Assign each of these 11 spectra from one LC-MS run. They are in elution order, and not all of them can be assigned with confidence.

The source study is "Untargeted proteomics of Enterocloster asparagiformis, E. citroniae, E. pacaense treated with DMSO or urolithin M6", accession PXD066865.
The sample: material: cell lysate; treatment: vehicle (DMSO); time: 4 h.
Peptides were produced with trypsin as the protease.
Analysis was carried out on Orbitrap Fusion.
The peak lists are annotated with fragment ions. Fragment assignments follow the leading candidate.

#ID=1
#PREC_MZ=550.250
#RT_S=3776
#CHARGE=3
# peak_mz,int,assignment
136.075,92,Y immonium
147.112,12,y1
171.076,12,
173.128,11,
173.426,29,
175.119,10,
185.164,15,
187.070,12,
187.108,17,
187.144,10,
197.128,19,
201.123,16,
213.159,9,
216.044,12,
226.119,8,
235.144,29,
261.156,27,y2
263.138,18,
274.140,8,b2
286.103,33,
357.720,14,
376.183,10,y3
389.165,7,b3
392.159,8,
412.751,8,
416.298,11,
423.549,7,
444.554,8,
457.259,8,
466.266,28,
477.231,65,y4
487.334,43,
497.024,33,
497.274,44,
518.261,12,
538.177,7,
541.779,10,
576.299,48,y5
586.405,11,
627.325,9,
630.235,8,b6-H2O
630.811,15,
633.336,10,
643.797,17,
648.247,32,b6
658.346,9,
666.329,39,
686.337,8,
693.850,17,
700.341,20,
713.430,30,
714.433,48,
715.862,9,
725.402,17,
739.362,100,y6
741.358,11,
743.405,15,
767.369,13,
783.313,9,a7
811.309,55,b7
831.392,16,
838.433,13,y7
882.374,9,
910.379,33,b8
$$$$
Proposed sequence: SK[+58.0055]DGSDYVYVTDNK
Reliability: leaning, 75%

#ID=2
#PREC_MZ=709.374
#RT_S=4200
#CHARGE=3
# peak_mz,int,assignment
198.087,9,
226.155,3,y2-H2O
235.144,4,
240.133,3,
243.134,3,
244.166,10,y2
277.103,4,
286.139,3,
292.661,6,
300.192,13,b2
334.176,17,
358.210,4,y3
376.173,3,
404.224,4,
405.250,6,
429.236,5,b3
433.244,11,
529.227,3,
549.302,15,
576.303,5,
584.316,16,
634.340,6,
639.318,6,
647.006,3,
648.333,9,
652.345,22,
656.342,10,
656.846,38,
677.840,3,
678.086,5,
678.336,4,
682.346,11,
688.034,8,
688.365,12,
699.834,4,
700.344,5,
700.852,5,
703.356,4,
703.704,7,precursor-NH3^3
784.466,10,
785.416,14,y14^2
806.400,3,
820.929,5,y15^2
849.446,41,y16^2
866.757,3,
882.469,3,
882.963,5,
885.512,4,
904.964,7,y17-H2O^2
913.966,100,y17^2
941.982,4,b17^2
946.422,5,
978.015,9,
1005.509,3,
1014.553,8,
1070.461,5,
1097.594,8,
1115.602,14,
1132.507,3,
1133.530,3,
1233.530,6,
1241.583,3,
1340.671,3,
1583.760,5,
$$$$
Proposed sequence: LK[+58.0055]EGAGLEATRNEIVENPK
Reliability: doubtful, 30%

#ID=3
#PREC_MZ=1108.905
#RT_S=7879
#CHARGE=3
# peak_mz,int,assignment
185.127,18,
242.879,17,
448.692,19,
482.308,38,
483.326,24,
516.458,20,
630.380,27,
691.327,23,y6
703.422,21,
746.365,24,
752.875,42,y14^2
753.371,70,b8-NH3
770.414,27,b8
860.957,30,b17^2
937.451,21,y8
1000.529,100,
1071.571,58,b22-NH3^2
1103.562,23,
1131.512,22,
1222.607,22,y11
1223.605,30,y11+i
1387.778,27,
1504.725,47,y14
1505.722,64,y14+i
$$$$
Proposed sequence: VKEAGPSTPVEILGLNDVPNAGEVFVATENEK as its M+1 isotope
Reliability: tentative, 60%

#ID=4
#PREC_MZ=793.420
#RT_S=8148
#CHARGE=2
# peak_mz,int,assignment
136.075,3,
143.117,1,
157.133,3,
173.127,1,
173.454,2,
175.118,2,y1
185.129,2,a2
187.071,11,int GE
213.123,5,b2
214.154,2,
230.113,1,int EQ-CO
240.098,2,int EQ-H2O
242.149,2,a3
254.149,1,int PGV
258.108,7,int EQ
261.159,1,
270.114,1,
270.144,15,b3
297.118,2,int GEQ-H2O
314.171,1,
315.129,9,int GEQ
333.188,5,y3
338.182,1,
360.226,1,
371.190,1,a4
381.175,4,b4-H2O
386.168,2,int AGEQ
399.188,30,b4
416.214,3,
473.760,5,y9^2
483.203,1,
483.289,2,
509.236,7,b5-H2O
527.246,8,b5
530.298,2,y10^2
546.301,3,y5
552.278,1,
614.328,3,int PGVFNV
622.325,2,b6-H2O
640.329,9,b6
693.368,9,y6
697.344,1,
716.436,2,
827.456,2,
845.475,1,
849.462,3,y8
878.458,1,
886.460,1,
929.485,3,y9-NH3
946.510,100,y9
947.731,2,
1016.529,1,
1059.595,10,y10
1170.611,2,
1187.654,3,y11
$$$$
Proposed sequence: [+27.9949]-IAGEQLPGVFNVSAR
Reliability: fairly confident, 85%
Elemental formula: C70H112N20O22
Theoretical neutral mass: 1584.8260 Da
Explained intensity: 88%

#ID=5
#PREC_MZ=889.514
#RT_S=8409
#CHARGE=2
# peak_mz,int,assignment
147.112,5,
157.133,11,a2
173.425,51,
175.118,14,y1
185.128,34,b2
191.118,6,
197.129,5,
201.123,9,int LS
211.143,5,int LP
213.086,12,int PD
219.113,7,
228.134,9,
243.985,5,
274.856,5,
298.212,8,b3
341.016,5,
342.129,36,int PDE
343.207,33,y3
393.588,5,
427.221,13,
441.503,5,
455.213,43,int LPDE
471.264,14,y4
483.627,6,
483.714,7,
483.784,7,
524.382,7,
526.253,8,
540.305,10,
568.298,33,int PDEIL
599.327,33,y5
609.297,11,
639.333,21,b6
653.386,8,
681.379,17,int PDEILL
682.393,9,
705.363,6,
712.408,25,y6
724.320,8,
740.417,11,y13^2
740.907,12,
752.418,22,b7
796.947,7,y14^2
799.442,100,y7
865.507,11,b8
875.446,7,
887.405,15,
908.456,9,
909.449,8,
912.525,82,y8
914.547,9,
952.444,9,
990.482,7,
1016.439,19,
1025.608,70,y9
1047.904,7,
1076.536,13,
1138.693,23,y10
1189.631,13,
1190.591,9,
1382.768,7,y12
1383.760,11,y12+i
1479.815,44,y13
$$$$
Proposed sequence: LALPDEILLSIQQPAR as its M+1 isotope
Reliability: confident, 99%
Elemental formula: C80H137N21O24
Theoretical neutral mass: 1776.0145 Da
Explained intensity: 68%

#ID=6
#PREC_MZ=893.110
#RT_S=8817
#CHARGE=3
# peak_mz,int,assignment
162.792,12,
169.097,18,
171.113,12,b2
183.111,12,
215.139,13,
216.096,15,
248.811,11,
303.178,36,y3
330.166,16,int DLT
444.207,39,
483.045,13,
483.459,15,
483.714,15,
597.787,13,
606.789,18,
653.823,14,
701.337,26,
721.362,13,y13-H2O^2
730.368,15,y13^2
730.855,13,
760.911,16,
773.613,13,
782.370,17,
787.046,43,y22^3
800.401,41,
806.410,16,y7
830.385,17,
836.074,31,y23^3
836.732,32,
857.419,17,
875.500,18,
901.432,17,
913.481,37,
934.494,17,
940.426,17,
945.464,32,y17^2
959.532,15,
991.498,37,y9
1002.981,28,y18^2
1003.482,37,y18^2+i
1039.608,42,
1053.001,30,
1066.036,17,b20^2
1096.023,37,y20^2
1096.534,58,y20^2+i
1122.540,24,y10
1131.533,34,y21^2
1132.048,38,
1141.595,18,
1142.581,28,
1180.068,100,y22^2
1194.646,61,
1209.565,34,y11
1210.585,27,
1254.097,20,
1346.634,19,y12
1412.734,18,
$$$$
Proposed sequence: GIFPASVDLTTDLHSMGQFIQDGAR as its M+1 isotope
Reliability: confident, 99%
Elemental formula: C117H182N32O38S
Theoretical neutral mass: 2675.3014 Da
Explained intensity: 44%

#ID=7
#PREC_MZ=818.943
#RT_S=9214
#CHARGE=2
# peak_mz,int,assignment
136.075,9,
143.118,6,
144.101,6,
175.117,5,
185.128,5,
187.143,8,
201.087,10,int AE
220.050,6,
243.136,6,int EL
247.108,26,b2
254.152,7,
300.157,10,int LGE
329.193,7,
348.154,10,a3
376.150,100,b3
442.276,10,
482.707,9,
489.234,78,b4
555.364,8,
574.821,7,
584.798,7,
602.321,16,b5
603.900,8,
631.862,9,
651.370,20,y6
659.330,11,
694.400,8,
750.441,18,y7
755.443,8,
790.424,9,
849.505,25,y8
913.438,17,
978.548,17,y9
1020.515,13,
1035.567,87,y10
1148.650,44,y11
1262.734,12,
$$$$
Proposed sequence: [+27.9949]-FAELLGEVVTSSTKK
Reliability: fairly confident, 90%
Elemental formula: C73H121N17O25
Theoretical neutral mass: 1635.8720 Da
Explained intensity: 70%

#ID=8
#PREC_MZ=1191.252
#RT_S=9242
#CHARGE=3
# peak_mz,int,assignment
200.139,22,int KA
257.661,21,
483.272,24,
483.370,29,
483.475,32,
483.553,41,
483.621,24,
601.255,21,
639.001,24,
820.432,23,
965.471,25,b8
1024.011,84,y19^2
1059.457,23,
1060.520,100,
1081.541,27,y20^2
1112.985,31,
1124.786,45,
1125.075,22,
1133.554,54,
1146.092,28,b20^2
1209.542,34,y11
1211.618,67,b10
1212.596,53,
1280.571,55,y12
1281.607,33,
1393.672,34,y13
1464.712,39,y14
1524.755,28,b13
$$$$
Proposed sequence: YLDPPLHEFVPTDPEDIKALAEDMGMTVEAVK as its M+1 isotope
Reliability: fairly confident, 90%
Elemental formula: C160H248N36O52S2
Theoretical neutral mass: 3569.7310 Da
Explained intensity: 42%

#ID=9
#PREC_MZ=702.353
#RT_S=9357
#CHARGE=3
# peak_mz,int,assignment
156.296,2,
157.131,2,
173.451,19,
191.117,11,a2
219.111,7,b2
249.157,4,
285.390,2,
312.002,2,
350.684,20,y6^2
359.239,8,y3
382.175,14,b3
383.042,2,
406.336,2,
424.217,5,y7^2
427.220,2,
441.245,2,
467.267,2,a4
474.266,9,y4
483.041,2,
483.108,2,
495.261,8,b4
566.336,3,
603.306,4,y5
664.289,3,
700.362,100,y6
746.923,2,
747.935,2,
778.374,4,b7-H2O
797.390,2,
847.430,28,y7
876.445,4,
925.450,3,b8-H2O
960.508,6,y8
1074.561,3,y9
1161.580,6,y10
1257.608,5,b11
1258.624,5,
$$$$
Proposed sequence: AFYIVDSFSNLFPEDIAR as its M+1 isotope
Reliability: confident, 99%
Elemental formula: C99H142N22O29
Theoretical neutral mass: 2103.0313 Da
Explained intensity: 79%

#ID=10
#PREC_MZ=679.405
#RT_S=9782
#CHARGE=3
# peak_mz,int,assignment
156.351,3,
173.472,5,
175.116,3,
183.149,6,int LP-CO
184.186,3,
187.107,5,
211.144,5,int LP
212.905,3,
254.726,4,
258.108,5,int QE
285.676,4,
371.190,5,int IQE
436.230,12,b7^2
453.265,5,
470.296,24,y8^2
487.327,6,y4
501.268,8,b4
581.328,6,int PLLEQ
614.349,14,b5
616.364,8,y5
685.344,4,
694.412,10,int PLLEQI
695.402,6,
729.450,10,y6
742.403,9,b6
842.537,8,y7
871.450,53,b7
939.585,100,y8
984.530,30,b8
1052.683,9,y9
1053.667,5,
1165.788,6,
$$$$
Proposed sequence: K[+58.0055]ISNIQEILPLLEQIVK
Reliability: leaning, 75%

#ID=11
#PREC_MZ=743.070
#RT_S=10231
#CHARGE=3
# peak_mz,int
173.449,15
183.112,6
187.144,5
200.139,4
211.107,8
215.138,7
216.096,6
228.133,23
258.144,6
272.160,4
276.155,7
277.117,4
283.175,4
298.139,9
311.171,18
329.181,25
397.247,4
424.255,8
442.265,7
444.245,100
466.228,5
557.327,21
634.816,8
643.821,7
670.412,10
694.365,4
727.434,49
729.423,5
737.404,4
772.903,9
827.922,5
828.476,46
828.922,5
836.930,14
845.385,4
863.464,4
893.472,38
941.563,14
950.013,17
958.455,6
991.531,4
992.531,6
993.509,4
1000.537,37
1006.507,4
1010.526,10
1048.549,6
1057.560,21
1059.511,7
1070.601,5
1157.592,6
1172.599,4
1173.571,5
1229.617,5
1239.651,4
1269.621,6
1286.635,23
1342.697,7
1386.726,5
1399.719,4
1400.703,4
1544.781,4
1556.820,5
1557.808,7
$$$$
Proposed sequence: no peptide assigned